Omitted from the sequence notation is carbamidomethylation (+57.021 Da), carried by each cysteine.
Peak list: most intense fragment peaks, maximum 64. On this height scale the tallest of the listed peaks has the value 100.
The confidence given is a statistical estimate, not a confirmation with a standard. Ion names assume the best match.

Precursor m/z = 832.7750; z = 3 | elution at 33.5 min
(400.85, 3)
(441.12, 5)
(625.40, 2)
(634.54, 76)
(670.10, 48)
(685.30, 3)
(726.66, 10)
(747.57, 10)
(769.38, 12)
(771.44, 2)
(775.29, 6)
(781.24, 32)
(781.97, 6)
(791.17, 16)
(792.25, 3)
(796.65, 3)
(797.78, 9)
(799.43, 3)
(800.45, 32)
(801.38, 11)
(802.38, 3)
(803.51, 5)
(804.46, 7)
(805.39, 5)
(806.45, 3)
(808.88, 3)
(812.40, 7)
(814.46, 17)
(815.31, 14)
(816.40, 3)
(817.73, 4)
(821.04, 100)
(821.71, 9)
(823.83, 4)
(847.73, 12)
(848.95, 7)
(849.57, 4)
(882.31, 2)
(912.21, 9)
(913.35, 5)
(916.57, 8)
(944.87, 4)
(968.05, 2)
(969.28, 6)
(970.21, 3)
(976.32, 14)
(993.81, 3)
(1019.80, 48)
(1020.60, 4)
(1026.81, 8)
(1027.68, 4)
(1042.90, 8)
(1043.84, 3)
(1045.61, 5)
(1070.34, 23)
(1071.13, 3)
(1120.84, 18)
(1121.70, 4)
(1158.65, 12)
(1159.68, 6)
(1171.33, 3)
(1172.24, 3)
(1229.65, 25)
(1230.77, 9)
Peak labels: y8 (800.45), y12²⁺ (634.54), y13²⁺ (670.10), y14²⁺ (726.66), y15²⁺ (791.17), y16²⁺ (847.73), y17²⁺ (912.21), y18²⁺ (976.32), y19²⁺ (1019.80), y20²⁺ (1070.34), y21²⁺ (1120.84), y21³⁺ (747.57), y22²⁺ (1171.33), y22³⁺ (781.24), b7 (803.51), b8 (916.57), b9 (1045.61), b10 (1158.65), b11 (1229.65), y8+i (801.38), b10+i (1159.68), b11+i (1230.77)
Potential peptides: {"(+42.01)-ITTTSQEIELAPTRLPGSQNAAR": 0.99}
Modifications: acetylation on the N-terminus | Formula: C105H178N32O38 | Mass error: +2.1 ppm | Share of listed intensity explained: 58% | Cleavages seen: 12 of 22 | Protein match: Probable doxorubicin resistance ABC transporter permease protein DrrC (drrC, P9WG21) | Species: Mycobacterium tuberculosis | Stretches of unproven order: P12-L15, P16-R23

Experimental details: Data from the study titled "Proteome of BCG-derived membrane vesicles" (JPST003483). Source species: Mycobacterium tuberculosis variant bovis BCG. The sample: strain: BCG; material: membrane vesicles; extract: SDS-PAGE in-gel tryptic digest. Proteolytic enzyme: trypsin. The spectra were recorded on LTQ Orbitrap Velos Pro. Fragment masses are of low resolution, good to about 0.5 m/z.